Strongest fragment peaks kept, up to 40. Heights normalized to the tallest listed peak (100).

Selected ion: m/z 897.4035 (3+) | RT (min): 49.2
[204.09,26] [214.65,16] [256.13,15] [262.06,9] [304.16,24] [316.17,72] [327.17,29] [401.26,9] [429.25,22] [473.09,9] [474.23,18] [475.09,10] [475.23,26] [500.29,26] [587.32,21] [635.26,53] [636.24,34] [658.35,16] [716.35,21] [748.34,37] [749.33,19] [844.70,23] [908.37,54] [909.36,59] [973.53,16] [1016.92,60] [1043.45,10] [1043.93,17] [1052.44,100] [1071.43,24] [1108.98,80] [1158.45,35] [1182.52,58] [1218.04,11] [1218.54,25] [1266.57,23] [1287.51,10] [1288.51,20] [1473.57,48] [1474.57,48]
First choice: ASPAFLASQN(+0.98)TKGEESYC(+57.02)IC(+57.02)GNER
Confidence in the match: 0.75
Other possibilities: ASPAFLASQ(+0.98)NTKGEESYC(+57.02)IC(+57.02)GNER (0.20)
Explained peaks under the best match:
256.13,b3
304.16,y2
316.17,int(PAF)
327.17,b4
429.25,int(PAFL)
474.23,b5
475.23,y4
500.29,int(PAFLA)
587.32,b6
635.26,y5
658.35,b7
748.34,y6
844.70,y22+++
908.37,y7
909.36,y15++
1016.92,y17++
1043.45,y18-H2O++
1043.93,y18-NH3++
1052.44,y18++
1071.43,y8
1108.98,y19++
1158.45,y9
1182.52,y20++
1218.04,y21++
1218.54,y21++ isotope
1266.57,y22++
1287.51,y10
1473.57,y12
1474.57,y12 isotope

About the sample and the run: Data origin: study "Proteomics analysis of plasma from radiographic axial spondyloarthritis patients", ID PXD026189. The sample was sourced from Homo sapiens. Conditions of this sample: material: depleted plasma; time: baseline; treatment: none (pre-treatment); clinical group: axial spondyloarthritis, responder. The sample was digested using trypsin. The measurements were made on Q Exactive HF.